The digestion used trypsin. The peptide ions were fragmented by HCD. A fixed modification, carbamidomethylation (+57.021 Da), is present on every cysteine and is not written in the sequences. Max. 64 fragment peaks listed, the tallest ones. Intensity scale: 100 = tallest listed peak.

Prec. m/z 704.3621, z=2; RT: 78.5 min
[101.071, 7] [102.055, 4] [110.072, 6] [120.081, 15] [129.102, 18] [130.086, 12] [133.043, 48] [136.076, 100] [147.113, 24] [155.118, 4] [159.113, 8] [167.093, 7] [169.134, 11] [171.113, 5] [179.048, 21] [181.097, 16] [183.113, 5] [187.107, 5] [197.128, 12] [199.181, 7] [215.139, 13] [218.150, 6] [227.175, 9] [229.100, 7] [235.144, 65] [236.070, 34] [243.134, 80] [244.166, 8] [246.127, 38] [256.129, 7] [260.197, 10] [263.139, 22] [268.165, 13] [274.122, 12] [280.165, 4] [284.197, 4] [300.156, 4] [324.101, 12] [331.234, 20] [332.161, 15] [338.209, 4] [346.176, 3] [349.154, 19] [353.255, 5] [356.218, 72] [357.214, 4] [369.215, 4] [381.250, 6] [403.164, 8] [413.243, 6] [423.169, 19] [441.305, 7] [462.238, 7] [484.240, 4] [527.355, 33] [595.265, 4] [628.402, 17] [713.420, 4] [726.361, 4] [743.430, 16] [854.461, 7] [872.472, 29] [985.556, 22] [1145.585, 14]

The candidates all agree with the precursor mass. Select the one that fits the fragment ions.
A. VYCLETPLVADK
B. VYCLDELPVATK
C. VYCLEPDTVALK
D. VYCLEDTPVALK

Selected: D, VYCLEDTPVALK. Matched b and y fragment ions: 7 for A, 7 for B, 9 for C and 11 for D.

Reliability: secure, 99%
What each peak is: 136.08 imm(Y), 235.14 a2, 133.04 imm(C(cam)), 527.36 y5, 872.47 y8, 147.11 y1, 263.14 b2, 985.56 y9, 331.23 y3, 423.17 b3, 129.10 y1-H2O, 628.40 y6, 743.43 y7, 1145.59 y10, 268.17 internal PVA, 130.09 y1-NH3, 260.20 y2, 403.16 internal CLE, 854.46 y8-H2O, 381.25 internal PVAL, 284.20 internal VAL, 369.22 internal TPVA, 102.06 imm(E)